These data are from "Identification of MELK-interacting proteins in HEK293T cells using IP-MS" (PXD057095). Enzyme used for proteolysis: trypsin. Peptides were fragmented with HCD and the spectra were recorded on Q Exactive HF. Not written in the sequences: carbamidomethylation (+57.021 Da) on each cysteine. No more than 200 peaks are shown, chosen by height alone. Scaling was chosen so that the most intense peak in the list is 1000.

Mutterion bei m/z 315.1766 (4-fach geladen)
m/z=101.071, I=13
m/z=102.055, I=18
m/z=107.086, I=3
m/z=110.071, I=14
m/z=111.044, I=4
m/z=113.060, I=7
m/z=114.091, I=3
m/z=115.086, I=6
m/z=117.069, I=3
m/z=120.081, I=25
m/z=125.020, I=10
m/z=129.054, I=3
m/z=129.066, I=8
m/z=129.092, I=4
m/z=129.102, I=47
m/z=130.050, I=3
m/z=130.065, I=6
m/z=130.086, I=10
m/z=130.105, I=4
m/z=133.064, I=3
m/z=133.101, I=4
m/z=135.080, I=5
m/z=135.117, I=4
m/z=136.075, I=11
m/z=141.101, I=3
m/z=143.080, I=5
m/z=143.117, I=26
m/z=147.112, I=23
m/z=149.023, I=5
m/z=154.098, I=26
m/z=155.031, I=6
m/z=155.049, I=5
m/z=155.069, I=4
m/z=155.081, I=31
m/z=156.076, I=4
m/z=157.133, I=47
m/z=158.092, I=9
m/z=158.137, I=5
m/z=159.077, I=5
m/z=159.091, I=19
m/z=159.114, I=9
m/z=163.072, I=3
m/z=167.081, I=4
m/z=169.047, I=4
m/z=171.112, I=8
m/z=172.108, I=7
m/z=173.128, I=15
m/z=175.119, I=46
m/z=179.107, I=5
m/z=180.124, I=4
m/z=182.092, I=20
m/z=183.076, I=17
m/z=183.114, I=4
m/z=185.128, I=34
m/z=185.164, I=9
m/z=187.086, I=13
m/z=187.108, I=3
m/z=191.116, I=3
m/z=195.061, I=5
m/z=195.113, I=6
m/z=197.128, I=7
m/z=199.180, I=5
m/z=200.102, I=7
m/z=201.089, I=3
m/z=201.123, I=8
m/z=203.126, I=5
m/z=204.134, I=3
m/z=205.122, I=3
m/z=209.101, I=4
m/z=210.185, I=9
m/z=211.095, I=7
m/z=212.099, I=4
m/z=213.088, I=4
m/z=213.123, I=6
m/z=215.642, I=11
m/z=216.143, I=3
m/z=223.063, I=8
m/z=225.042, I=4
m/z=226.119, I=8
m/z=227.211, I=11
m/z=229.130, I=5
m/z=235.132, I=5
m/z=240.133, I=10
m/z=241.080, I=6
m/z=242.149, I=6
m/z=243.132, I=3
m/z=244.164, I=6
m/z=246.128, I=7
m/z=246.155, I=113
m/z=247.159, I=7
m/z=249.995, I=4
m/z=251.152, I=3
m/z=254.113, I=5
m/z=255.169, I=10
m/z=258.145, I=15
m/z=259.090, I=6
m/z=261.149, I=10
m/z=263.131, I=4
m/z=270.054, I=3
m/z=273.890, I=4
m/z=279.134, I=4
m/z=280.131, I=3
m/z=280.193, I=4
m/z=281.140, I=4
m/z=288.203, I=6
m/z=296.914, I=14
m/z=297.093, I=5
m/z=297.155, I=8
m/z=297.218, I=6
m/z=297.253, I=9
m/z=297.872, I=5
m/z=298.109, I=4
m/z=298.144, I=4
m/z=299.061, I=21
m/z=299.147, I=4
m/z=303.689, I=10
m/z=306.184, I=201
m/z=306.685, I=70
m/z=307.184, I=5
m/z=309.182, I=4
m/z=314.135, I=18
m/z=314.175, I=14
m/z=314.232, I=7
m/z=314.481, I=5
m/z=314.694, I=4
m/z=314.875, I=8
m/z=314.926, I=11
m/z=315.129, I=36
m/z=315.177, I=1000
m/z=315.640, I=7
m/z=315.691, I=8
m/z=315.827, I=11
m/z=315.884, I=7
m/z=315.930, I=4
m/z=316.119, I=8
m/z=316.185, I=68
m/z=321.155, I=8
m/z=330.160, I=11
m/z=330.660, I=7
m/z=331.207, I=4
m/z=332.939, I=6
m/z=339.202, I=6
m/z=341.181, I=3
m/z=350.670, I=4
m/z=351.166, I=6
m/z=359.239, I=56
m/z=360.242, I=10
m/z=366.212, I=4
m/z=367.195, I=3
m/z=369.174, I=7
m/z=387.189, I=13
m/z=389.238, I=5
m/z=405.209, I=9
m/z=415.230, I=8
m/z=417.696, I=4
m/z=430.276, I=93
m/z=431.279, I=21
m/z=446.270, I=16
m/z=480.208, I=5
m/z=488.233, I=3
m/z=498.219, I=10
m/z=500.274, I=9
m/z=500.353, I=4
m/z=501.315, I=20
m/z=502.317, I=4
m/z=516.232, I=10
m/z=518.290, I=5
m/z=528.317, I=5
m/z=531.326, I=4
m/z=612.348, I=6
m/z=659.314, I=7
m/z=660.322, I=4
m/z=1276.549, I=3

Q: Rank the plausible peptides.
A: {"KEEELQAALAR": 0.99}

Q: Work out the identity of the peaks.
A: p(4+) = 315.177, y2 = 246.155, y4 = 430.276, y3 = 359.239, y1 = 175.119, y4 isotope = 431.279, y5 = 501.315, immonium E = 102.055, b2 = 258.145, b3 = 387.189, immonium Q = 101.071, y4(2+) = 215.642, b2-H2O = 240.133, b4 = 516.232, y3 isotope = 360.242, b4-H2O = 498.219, y1-NH3 = 158.092, y2 isotope = 247.159, b3-H2O = 369.174, y6-NH3 = 612.348, y2-NH3 = 229.130, y3(2+) = 180.124, y5 isotope = 502.317, a4 = 488.233, y4(2+) isotope = 216.143